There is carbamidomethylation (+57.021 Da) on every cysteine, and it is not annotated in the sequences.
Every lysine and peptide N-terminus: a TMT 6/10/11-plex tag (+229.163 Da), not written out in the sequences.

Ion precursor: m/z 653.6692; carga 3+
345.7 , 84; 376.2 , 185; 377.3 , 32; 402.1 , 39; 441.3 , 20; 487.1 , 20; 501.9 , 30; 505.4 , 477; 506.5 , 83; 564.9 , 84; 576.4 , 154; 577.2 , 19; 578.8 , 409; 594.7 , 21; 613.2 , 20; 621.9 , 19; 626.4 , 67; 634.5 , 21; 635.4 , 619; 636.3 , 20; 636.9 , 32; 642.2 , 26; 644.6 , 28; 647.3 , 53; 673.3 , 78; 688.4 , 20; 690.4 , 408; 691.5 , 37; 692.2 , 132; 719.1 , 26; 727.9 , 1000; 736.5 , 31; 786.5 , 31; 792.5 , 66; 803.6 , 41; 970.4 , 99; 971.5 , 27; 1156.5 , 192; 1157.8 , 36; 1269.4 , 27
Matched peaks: 376.2 (y1+), 505.4 (y2+), 576.4 (y3+), 690.4 (y4+), 345.7 (y4++), 803.6 (y5+), 634.5 (y8++), 377.3 (b1+), 970.4 (b6+), 1156.5 (b7+), 578.8 (b7++), 635.4 (b8++), 727.9 (b10++), 673.3 (y4-NH3+), 786.5 (y5-NH3+), 719.1 (b10-H2O++), 692.2 (y9++ or b9++), 506.5 (y2+ iso1), 691.5 (y4+ iso1), 971.5 (b6+ iso1)
Peptide call: M[Oxidation]LSDYDWINAEK
Probability: 99%
Competing matches: -
Modified residues: oxidation on M1
Monoisotopic mass: 1957.9861 Da
Mass error: -0.2 ppm
Cleavages seen: 8 of 11
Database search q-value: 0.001
Measured neutral mass: 1957.986 Da
Order not fixed by the main ion series: L2-D4, Y5-D6

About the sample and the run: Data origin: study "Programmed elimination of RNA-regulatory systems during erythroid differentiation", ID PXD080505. Species in the dataset: Homo sapiens and Mus musculus. The sample: material: sorted blood reticulocytes; method: TMT multiplexed, SPS-MS3 with FAIMS; fraction: BPRP fraction 06. The digesting enzyme was trypsin. Fragmentation was carried out by CID. Expect fragment mass errors of up to 0.5 m/z.